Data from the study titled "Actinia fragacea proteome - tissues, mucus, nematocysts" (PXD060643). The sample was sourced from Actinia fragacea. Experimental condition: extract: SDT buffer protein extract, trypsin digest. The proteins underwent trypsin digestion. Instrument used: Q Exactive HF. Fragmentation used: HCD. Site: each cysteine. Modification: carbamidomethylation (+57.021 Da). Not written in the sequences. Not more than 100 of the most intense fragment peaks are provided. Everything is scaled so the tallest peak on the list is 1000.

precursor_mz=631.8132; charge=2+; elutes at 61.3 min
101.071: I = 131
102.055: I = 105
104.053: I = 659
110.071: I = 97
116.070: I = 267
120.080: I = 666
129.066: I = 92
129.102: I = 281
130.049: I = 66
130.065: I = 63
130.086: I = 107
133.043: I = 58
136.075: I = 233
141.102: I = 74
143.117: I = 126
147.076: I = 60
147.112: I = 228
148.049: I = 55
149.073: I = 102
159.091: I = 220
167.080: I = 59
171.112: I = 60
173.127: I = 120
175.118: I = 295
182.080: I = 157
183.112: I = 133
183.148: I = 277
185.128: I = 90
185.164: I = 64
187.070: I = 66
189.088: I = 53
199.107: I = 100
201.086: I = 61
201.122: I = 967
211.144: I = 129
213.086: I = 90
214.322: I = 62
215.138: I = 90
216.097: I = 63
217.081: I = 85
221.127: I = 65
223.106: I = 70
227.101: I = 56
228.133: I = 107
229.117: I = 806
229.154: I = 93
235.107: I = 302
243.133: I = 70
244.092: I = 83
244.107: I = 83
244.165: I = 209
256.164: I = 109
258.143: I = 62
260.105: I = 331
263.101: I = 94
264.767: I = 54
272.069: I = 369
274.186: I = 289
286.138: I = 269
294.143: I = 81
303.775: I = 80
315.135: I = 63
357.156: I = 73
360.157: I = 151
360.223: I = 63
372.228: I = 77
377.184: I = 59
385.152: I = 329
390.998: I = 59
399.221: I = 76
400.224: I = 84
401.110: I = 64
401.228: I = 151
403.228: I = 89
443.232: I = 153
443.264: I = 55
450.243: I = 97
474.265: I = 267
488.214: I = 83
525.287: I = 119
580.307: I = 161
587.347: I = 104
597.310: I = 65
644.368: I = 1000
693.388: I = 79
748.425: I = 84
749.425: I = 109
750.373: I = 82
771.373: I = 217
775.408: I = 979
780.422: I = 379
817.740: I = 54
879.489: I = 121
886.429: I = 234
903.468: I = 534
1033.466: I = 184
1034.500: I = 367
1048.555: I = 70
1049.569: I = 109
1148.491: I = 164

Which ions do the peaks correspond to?
  175.118 y1 +R
  274.186 y2 +V
  403.228 y3 +E
  474.265 y4 +A
  587.347 y5 +L
  644.368 y6 +G
  775.408 y7 +M
  903.468 y8 +Q
  1034.500 y9 +M
  229.117 b2 +DL
  360.157 b3 +M
  488.214 b4 +Q
  443.232 y8-H2O++
  201.122 a2
  101.071 imm. Q
  102.055 imm. E
  104.053 imm. M

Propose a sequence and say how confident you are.
1. DLMQMGLAEVR - 99%